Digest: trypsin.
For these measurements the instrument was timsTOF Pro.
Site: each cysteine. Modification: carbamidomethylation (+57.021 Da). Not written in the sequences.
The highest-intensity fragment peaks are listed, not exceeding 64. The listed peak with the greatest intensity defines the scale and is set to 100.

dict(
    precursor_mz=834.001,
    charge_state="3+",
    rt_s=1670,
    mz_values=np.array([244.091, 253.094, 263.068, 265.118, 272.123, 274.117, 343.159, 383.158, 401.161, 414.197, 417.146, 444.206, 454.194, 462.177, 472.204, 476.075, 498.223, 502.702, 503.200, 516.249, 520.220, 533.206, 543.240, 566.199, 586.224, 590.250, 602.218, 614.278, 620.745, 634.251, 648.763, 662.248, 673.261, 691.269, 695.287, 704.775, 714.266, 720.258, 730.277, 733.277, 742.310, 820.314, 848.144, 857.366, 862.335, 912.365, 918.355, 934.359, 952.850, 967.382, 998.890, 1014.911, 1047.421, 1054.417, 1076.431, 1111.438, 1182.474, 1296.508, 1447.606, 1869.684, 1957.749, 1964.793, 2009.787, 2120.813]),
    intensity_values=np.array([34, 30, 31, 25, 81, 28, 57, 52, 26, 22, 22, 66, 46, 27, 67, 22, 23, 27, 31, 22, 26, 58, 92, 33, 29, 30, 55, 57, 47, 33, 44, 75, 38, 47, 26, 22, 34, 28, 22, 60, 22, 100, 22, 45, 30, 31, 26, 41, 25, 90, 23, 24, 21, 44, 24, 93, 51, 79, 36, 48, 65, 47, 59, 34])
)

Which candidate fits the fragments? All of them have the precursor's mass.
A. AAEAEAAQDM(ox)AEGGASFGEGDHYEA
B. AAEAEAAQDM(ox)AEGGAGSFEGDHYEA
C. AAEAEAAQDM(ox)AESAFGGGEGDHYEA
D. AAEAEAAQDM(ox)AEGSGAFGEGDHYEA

Select B (AAEAEAAQDM(ox)AEGGAGSFEGDHYEA). Matched b and y ions by option: 15 for A, 17 for B, 14 for C and 13 for D.

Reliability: 99%
Ions assigned: y5 634.251 | y6 +G 691.269 | y7 +E 820.314 | y8 +F 967.382 | y9 +S 1054.417 | y10 +G 1111.438 | y11 +A 1182.474 | y13 +GG 1296.508 | y13(2+) 648.763 | y19 1957.749 | y20(2+) +A 1014.911 | b3 +AAE 272.123 | b4 +A 343.159 | b5 +E 472.204 | b6 +A 543.240 | b7 +A 614.278 | b9 +QD 857.366 | y6-H2O 673.261 | y18-NH3 1869.684 | y20-CH4SO 1964.793 | b5-H2O 454.194 | int. QD 244.091 | int. DH 253.094 | int. DM(ox) 263.068